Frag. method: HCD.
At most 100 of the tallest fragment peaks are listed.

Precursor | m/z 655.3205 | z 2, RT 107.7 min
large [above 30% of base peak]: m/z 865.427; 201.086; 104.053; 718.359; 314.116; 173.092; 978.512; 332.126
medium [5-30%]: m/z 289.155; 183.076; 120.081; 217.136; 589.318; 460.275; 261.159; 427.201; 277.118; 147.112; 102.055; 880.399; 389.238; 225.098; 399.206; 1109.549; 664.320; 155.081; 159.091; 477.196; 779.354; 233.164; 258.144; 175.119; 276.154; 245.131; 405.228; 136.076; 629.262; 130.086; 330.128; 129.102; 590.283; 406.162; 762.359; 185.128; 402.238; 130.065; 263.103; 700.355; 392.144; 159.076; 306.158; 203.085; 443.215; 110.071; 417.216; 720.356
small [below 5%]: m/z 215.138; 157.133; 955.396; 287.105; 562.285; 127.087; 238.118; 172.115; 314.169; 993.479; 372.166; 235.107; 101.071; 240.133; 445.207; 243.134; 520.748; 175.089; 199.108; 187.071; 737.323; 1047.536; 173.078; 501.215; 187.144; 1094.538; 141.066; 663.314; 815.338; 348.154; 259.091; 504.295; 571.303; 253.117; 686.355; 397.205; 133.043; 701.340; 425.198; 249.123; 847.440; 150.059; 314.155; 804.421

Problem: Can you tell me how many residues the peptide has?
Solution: Number of residues: 11.

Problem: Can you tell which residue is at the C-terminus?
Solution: K = lysine.

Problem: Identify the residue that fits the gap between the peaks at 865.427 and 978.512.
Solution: Taking the difference yields 113.085, in agreement with leucine or isoleucine (L/I), residue mass 113.084.

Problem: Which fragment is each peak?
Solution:
  102.055 a1
  104.053 M immonium
  120.081 F immonium
  129.102 y1-H2O
  130.086 y1-NH3
  147.112 y1
  157.133 int AL-CO
  173.092 a2
  175.089 int AM-CO
  183.076 b2-H2O
  185.128 int AL
  201.086 b2
  203.085 int AM
  215.138 int LE-CO
  217.136 int ML-CO
  233.164 int LF-CO
  243.134 int LE
  245.131 int ML
  249.123 int FE-CO
  258.144 y2-H2O
  259.091 int EE
  261.159 int LF
  276.154 y2
  277.118 int FE
  314.116 b3-H2O
  314.169 int EAL
  330.128 int EEA
  332.126 b3
  389.238 y3
  406.162 int FEE
  417.216 a4
  427.201 b4-H2O
  443.215 int EEAL
  445.207 b4
  460.275 y4
  477.196 int FEEA
  571.303 y5-H2O
  589.318 y5
  700.355 y6-H2O
  718.359 y6
  865.427 y7
  978.512 y8
  1109.549 y9

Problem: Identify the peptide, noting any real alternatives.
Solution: {"EAMLFEEALEK": "very strong"}

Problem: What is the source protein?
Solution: Metastasis-associated protein MTA2 (MTA2, O94776), residues 272 to 282.